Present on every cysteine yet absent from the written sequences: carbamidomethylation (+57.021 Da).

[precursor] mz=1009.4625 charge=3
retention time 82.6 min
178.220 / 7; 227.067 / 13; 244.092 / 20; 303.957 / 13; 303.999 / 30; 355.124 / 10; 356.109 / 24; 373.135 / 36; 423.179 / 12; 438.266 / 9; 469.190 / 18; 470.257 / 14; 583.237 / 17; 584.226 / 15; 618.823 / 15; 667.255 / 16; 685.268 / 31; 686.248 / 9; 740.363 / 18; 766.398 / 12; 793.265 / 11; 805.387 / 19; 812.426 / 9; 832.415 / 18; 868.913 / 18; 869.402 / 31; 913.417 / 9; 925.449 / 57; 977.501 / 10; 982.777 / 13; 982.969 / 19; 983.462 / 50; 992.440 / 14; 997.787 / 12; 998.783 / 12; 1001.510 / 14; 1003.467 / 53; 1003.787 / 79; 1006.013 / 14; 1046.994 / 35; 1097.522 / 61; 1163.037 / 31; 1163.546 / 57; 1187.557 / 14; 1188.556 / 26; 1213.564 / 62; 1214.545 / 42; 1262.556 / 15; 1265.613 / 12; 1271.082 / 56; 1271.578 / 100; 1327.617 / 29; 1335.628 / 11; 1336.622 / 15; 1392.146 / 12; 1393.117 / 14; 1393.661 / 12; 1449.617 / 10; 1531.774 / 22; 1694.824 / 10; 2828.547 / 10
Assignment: QDELDTMTQDLQEQDRTFGAAQAQMR [0.99]
Chemical formula: C122H196N38O48S2
Precursor mass error: +5.0 ppm
Residues whose order the peaks leave open: Q1-D2, Q12-E13, Q14-D15, R16-F18, G19-R26
Fragment ions: y8 (832.415); y11^2 (618.823); y13^2 (740.363); y15^2 (868.913); y16^2 (925.449); y17^2 (982.969); y18^2 (1046.994); y19^2 (1097.522); y20^2 (1163.037); y21^2 (1213.564); y22^2 (1271.082); y23^2 (1327.617); y24^2 (1392.146); b2 (244.092); b3 (373.135); y22-17^2 (1262.556); b2-17 (227.067); b3-18 (355.124); b3-17 (356.109); b4-17 (469.190); b5-18 (583.237); b5-17 (584.226); b6-17 (685.268); parent-18^3 (1003.467); parent-17^3 (1003.787); y20^2 iso1 (1163.546); y22^2 iso1 (1271.578)

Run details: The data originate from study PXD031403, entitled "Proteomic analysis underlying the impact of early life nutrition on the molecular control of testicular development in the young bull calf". Organism of origin: Bos taurus. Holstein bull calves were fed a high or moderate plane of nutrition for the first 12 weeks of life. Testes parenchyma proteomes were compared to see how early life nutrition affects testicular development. Recorded for this sample: material: testes parenchyma. Peptides were generated by digestion with trypsin. Acquisition details: instrument Q Exactive, fragmentation HCD.